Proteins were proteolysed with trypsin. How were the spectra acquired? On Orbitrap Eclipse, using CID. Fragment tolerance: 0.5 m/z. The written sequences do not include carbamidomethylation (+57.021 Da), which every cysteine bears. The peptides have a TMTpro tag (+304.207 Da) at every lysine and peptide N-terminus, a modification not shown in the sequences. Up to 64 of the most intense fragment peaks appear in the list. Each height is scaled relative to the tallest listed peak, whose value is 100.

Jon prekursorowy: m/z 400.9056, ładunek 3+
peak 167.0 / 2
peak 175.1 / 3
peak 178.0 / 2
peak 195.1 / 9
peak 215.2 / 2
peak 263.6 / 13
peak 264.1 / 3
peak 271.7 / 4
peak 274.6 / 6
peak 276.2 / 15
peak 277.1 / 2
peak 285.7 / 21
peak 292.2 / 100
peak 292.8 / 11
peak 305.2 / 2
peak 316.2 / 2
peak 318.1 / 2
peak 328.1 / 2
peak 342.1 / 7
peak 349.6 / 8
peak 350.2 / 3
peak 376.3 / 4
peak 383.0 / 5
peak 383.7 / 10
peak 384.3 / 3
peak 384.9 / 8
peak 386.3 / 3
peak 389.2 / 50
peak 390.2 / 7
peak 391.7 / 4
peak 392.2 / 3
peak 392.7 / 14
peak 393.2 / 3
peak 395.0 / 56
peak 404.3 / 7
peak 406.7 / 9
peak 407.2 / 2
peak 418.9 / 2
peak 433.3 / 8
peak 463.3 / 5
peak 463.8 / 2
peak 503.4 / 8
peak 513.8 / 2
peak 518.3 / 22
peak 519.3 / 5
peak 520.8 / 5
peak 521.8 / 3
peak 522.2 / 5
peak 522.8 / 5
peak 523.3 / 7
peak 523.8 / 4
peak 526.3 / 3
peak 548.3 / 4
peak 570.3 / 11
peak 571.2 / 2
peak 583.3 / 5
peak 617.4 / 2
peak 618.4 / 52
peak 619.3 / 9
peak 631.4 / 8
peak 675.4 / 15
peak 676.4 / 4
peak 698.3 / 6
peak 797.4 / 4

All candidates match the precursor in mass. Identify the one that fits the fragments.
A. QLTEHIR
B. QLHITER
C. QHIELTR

Option C: QHIELTR.

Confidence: near certain, 99%
Annotation: y1 (175.1), y2 (276.2), y3 (389.2), y3^2 (195.1), y4 (518.3), y5 (631.4), y5^2 (316.2), b1 (433.3), b2 (570.3), b2^2 (285.7), b4^2 (406.7), b5^2 (463.3), b6^2 (513.8), precursor-H2O^3 (395.0), y3 iso1 (390.2), y4 iso1 (519.3), b2 iso1 (571.2)